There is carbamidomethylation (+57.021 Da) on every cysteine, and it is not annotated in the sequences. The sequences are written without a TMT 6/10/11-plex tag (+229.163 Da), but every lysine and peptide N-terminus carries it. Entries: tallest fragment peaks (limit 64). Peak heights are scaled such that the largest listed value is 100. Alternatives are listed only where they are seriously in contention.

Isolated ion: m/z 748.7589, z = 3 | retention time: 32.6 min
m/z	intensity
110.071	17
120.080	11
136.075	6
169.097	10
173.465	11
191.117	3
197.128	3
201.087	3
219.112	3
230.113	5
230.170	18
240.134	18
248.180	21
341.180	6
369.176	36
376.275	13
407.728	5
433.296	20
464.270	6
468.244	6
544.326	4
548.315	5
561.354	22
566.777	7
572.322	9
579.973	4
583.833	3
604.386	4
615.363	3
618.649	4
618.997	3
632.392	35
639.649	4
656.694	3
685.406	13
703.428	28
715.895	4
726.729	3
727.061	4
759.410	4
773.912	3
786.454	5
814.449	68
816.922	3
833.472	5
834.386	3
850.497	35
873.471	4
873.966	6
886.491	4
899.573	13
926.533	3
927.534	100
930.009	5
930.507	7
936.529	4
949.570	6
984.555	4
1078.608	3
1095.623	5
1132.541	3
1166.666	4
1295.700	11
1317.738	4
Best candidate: unknown
Neutral mass: 2243.255 Da

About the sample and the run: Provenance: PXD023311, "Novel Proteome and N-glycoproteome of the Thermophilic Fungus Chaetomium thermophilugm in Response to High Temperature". The material is from Thermochaetoides thermophila. Sample conditions: strain: CGMCC 3.17990; material: mycelium; medium: CCM medium; time: 3 days growth; temperature: 30, 50 and 55 °C mixed in one TMT set; fraction: 3. Proteins were proteolysed with trypsin. Instrument: Q Exactive Plus (fragmentation by HCD).